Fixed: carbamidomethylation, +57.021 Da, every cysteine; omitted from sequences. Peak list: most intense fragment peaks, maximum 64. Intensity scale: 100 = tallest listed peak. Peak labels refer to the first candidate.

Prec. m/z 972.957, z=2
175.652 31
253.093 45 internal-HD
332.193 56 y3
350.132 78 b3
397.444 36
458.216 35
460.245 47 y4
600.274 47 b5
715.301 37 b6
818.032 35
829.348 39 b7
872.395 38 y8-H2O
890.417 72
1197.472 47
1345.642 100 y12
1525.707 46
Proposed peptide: YGEIHDNLLNSNDQGQK
Confidence in the match: 0.90
Modifications: none
Monoisotopic mass: 1943.8973 Da
Explained intensity: 62%
Neutral mass: 1943.899 Da

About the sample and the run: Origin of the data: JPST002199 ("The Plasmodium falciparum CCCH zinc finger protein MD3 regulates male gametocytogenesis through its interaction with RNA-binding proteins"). Recorded for this sample: organism: Plasmodium falciparum. Digestion was done with trypsin. The technique used to fragment the peptides was HCD.